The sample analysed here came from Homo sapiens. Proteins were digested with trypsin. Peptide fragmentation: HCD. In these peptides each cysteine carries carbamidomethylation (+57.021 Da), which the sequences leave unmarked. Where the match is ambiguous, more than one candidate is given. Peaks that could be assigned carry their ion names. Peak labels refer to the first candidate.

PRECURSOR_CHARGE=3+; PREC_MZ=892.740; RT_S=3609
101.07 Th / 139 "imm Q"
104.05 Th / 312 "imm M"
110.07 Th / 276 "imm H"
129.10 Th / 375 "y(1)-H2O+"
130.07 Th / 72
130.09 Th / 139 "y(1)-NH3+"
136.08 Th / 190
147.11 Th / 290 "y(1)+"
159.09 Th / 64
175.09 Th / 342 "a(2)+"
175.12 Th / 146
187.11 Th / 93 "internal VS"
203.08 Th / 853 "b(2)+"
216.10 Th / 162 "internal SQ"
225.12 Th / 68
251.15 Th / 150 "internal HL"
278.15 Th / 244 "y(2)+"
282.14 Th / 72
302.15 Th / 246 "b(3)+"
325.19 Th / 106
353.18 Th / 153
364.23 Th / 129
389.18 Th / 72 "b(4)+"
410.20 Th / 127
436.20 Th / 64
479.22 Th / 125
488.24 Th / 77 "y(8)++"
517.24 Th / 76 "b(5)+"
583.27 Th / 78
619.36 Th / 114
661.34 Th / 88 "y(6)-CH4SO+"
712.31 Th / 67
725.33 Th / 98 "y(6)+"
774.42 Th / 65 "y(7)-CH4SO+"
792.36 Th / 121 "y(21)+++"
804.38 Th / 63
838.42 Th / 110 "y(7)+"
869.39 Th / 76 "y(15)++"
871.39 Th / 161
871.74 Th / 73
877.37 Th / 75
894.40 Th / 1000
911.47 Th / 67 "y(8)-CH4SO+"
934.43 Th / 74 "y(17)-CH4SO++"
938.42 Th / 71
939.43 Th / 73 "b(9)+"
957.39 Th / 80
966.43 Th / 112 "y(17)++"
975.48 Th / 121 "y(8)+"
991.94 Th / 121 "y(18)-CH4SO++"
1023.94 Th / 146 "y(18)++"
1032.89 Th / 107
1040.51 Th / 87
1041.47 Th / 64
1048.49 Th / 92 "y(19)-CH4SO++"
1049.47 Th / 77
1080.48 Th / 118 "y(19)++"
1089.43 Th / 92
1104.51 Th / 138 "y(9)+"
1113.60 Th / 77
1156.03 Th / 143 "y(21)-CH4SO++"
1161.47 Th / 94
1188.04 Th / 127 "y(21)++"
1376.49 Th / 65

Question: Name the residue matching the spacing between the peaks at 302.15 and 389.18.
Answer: Delta = 87.03; match: serine (S) (residue mass 87.03).

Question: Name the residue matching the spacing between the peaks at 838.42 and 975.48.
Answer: Gap of 137.06 observed, consistent with residue mass 137.06 for histidine (H).

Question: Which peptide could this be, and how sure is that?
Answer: MAVSQIDGHMSGQMVEHLM(ox)NSVMK [very high]